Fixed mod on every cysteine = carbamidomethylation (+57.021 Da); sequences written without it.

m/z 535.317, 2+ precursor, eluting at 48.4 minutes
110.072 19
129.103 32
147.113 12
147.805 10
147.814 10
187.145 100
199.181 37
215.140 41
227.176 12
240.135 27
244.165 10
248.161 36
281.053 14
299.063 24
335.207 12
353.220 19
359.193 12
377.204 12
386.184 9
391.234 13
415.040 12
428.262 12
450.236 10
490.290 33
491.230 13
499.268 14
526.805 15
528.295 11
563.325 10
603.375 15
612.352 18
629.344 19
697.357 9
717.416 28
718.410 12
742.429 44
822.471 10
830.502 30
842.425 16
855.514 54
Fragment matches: 129.103 y1-H2O+; 147.113 y1+; 240.135 b2+; 248.161 y2+; 335.207 b3-H2O+; 353.220 b3+; 359.193 y3-H2O+; 377.204 y3+; 450.236 b4-NH3+; 490.290 y4+; 526.805 prec-NH3++; 563.325 b5-NH3+; 603.375 y5+; 717.416 y6+; 822.471 b7+; 830.502 y7+
Ranked matches:
1) (-17.03)-QKLNLLETK, 0.99
Share of listed intensity explained: 37%
Bond coverage: 7 of 8
Protein: Protein PAT1 homolog 1 (PATL1, Q86TB9)
Taxon: Homo sapiens
Precursor neutral mass: 1068.619 Da
Order taken from the database: Q1-K2

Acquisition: This one is from Homo sapiens. Recorded for this sample: strain: RPMI8226; material: myeloma cell line immunoprecipitate; genotype: transfected with HA-EZH2 plasmid; treatment: anti-HA immunoprecipitation (bait HA-EZH2); extract: anti-HA immunoprecipitate, SDS-PAGE gel band, trypsin digest. The digestion used trypsin. Spectra from LTQ Orbitrap, fragmentation method HCD.